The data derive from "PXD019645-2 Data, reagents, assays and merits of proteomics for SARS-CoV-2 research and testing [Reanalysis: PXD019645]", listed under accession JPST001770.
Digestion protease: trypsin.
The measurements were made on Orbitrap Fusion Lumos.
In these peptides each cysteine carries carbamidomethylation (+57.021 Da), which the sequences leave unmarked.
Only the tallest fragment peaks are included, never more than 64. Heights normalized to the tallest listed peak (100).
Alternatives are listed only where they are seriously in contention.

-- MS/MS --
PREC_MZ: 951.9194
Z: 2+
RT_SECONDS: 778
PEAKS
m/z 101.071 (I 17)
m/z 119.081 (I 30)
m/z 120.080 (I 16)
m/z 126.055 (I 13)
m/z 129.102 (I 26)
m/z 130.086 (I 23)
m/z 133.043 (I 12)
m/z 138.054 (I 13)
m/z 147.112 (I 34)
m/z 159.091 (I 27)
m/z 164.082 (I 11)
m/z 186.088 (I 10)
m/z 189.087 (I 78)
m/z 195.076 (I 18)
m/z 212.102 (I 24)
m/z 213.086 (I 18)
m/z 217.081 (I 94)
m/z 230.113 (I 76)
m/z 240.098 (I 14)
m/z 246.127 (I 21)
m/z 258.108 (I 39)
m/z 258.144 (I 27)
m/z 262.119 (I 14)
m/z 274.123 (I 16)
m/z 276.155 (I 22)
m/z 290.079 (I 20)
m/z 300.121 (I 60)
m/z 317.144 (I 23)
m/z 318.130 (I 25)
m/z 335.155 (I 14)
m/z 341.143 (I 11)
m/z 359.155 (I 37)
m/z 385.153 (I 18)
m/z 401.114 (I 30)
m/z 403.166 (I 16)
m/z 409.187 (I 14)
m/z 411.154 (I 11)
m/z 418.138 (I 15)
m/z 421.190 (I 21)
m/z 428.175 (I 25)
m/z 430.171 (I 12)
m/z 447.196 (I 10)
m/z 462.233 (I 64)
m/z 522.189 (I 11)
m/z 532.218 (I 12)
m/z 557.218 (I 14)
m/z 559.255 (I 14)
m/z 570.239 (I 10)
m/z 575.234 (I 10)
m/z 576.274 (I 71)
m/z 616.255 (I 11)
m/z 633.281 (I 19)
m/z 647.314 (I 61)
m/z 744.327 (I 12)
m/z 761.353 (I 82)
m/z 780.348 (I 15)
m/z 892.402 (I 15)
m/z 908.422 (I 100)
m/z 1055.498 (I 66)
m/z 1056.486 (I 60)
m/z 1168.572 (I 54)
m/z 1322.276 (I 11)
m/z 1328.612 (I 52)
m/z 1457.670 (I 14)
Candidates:
* SETQECLFFNANWEK (prob. 0.99)
Calculated monoisotopic mass: 1901.8254 Da; Mass error: -0.6 ppm; Intensity explained: 81%; Bond coverage: 13 of 14; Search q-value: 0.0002; Measured neutral mass: 1901.824 Da; Residues the ladder does not order: S1-E2
Peak identities:
| m/z | ion |
|---|---|
| 101.071 | imm(Q) |
| 120.080 | imm(F) |
| 129.102 | y1-H2O |
| 130.086 | y1-NH3 |
| 133.043 | imm(C(cam)) |
| 147.112 | y1 |
| 159.091 | imm(W) |
| 186.088 | internal NA |
| 189.087 | a2 |
| 212.102 | internal TQ-H2O |
| 217.081 | b2 |
| 230.113 | internal TQ |
| 240.098 | internal QE-H2O |
| 246.127 | internal CL-CO |
| 258.108 | internal QE |
| 258.144 | y2-H2O |
| 262.119 | internal FN |
| 274.123 | internal CL |
| 276.155 | y2 |
| 290.079 | internal EC |
| 300.121 | b3-H2O |
| 318.130 | b3 |
| 341.143 | internal ETQ-H2O |
| 359.155 | internal ETQ |
| 385.153 | internal ECL-H2O |
| 403.166 | internal ECL |
| 409.187 | internal FFN |
| 418.138 | internal QEC |
| 421.190 | internal CLF |
| 428.175 | b4-H2O |
| 430.171 | internal NWE |
| 447.196 | internal FNAN |
| 462.233 | y3 |
| 557.218 | b5-H2O |
| 559.255 | y4-NH3 |
| 575.234 | b5 |
| 576.274 | y4 |
| 647.314 | y5 |
| 744.327 | y6-NH3 |
| 761.353 | y6 |
| 908.422 | y7 |
| 1055.498 | y8 |
| 1168.572 | y9 |
| 1328.612 | y10 |
| 1457.670 | y11 |